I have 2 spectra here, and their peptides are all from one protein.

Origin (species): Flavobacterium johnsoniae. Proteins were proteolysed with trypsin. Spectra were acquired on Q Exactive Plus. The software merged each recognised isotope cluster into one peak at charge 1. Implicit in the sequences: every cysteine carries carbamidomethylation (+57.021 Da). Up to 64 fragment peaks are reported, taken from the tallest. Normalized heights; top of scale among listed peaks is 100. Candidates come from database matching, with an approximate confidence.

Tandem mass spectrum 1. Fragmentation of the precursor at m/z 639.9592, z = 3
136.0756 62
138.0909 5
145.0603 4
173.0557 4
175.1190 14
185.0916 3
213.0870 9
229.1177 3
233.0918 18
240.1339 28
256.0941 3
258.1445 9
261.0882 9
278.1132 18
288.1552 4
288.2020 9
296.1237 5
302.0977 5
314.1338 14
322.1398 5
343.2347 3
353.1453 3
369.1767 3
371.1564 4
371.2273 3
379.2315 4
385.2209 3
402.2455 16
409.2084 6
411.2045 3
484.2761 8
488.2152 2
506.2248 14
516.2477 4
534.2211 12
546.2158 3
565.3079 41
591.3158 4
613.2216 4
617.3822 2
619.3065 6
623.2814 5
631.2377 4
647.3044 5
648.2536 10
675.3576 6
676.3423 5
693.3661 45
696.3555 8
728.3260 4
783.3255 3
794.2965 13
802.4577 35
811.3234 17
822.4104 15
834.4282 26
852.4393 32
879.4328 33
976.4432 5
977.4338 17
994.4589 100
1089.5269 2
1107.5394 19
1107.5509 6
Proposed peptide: YNPDTGYLN[Deamidated]GEQYNIR
Certainty: 0.99
Annotation: immonium Y (136.0756), internal-N[Deamidated]G-CO (145.0603), internal-N[Deamidated]G (173.0557), y1 (175.1190), internal-PD-CO (185.0916), internal-PD (213.0870), internal-LN[Deamidated] (229.1177), b2-NH3 (261.0882), b2 (278.1132), y2 (288.2020), internal-PDT-H2O (296.1237), internal-N[Deamidated]GE (302.0977), internal-PDT (314.1338), internal-TGY (322.1398), internal-PDTG (371.1564), y3-NH3 (385.2209), y3 (402.2455), internal-PDTGY (534.2211), y4 (565.3079), b6-NH3 (631.2377), internal-PDTGYL (647.3044), y5-NH3 (676.3423), y5 (693.3661), a7 (783.3255), b7-NH3 (794.2965), b7 (811.3234), y6 (822.4104), y7 (879.4328), y8-H2O (976.4432), y8-NH3 (977.4338), y8 (994.4589), y9-H2O (1089.5269), y9 (1107.5394)

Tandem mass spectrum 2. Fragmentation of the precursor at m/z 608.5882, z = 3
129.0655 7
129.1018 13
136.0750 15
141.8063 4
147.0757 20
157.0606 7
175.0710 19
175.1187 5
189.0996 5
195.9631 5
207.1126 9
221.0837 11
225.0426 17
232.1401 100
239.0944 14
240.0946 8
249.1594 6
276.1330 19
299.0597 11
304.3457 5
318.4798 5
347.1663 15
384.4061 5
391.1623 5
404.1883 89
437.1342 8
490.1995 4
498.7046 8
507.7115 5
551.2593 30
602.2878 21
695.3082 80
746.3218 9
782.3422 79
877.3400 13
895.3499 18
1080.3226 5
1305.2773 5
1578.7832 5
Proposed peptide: SSDM[Oxidation]KEGGSFSSGFGN[Deamidated]GR
Certainty: 0.99
Annotation: a2 (147.0757), b2-H2O (157.0606), b2 (175.0710), y1 (175.1187), y2 (232.1401), y5²⁺ (276.1330), y3 (347.1663), internal-DM[Oxidation]K (391.1623), y4 (404.1883), b4 (437.1342), y5 (551.2593), y7 (695.3082), y8 (782.3422), b9-H2O (877.3400), b9 (895.3499)

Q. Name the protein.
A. TonB-dependent Receptor Plug Domain (SAMN05444388_10978, A0A1M5S0F2).

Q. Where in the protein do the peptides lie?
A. SSDMKEGGSFSSGFGNGR (236-253), YNPDTGYLNGEQYNIR (346-361).

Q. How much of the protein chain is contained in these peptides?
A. 4% of the sequence (34 out of 942 residues).